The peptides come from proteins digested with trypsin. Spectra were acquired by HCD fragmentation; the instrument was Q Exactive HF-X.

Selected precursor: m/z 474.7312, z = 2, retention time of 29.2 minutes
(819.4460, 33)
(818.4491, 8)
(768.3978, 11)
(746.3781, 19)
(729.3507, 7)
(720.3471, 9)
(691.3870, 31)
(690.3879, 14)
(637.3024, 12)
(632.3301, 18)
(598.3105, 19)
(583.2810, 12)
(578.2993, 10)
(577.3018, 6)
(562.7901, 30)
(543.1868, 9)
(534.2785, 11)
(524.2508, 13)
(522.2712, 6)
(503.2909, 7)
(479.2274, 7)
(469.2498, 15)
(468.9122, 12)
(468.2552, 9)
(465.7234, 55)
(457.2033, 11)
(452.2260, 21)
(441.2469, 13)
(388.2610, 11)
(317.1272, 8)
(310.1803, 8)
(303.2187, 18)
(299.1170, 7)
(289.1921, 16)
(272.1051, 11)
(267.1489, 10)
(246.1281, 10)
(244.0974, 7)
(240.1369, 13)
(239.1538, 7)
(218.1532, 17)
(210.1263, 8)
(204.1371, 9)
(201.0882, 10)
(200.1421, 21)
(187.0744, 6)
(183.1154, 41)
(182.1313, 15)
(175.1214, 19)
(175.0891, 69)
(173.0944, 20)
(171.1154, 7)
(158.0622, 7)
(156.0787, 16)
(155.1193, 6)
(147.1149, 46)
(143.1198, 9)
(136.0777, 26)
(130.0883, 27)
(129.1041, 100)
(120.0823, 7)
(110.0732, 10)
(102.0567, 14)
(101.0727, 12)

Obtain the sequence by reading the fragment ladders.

Precursor neutral mass is 947.448 Da (m/z 474.7312, charge state 2+).

y ladder as read from the C-terminus, with water plus a proton (19.018) as the base:
y1 147.1149: +128.0971 = K
y2 218.1532: +71.0383 = A
y3 289.1921: +71.0389 = A
y4 388.2610: +99.0689 = V
y5 503.2909: +115.0299 = D
y6 632.3301: +129.0392 = E
y7 746.3781: +114.0480 = N
The gap from the last y ion to the whole peptide (MH+) is 202.08, which corresponds to a gap (could be A + M, or D + S, or T + T, in either order)

That gives {202.08}NEDVAAK; these steps do not settle the rest.

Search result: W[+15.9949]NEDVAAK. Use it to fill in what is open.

W[+15.9949] accounts for the 202.08 gap (calc. 202.074).
Whole peptide: calculated 947.435 Da, measured 947.448.

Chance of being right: 0.90
Peak assignments: 102.0567 is immonium E, 129.1041 is y(1)-H2O, 130.0883 is y(1)-NH3, 147.1149 is y(1), 175.0891 is a(1), 200.1421 is y(2)-H2O, 218.1532 is y(2), 289.1921 is y(3), 299.1170 is b(2)-H2O, 317.1272 is b(2), 388.2610 is y(4), 465.7234 is precursor-H2O++, 503.2909 is y(5), 543.1868 is b(4)-H2O, 632.3301 is y(6), 729.3507 is y(7)-NH3, 746.3781 is y(7)